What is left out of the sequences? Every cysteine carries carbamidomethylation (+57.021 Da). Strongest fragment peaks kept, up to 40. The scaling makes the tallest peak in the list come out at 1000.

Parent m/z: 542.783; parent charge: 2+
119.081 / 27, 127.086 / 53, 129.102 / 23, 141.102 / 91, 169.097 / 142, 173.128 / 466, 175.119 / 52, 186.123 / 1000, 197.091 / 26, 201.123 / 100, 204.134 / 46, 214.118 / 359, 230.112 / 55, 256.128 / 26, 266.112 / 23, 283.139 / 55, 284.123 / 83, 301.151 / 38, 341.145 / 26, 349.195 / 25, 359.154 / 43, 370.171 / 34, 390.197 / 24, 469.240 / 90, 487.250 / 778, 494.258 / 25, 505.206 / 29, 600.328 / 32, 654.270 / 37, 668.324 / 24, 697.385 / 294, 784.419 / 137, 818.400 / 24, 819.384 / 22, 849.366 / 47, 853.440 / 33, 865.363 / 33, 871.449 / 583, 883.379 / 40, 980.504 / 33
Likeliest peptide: NVSSPLPGEGK
Est. probability: 99%
PTMs: none
Elemental formula: C46H77N13O17
Calculated monoisotopic mass: 1083.5560 Da
Share of listed intensity explained: 73%
Bonds covered: 7 of 10
Organism: Homo sapiens
Measured neutral mass: 1083.551 Da
What each peak is: y1-18 129.102, a2 186.123, b2-17 197.091, y2 204.134, b2 214.118, b3-18 283.139, b3-17 284.123, b3 301.151, int(PGEG) 341.145, y7(2+) 349.195, b4-18 370.171, y4 390.197, y5-18 469.240, y5 487.250, int(PLPGE) 494.258, y6 600.328, y7 697.385, y8 784.419, y9-18 853.440, y9 871.449

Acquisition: Biological source: Homo sapiens. How were the ions fragmented? By HCD.